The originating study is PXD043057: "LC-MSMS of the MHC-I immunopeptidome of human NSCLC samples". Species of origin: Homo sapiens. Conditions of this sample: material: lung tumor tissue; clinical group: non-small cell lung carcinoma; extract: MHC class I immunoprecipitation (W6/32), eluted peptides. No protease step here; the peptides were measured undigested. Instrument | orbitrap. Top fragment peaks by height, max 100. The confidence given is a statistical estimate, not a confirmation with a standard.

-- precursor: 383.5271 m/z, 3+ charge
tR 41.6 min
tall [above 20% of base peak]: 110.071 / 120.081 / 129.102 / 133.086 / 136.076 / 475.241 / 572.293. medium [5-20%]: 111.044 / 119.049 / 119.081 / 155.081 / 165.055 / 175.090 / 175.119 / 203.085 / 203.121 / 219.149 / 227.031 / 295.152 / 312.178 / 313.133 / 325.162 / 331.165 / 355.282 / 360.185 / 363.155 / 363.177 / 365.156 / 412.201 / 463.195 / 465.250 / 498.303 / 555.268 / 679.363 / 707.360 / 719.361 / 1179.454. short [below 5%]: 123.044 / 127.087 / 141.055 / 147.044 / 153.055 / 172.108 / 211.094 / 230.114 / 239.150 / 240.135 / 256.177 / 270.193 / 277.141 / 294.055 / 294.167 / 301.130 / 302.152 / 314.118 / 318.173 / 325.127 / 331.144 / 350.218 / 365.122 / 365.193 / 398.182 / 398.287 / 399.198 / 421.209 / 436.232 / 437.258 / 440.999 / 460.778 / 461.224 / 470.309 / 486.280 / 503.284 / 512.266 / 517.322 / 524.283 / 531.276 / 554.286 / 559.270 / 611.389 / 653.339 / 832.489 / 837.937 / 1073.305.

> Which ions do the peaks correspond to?
175.119 [y1] | 312.178 [y2] | 475.241 [y3] | 572.293 [y4] | 719.361 [y5] | 360.185 [y5^2] | 331.144 [b3] | 294.167 [y2-18] | 295.152 [y2-17] | 554.286 [y4-18] | 555.268 [y4-17] | 313.133 [b3-18] | 314.118 [b3-17] | 412.201 [b4-18] | 559.270 [b5-18] | 172.108 [a2] | 175.090 [internal AM-28] | 203.085 [internal AM] | 301.130 [internal YH] | 302.152 [internal AMV] | 398.182 [internal PYH] | 110.071 [imm(H)] | 120.081 [imm(F)] | 136.076 [imm(Y)]

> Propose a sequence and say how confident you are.
QAMVFPYHR
Certainty: almost certain, 99%
Runners-up: -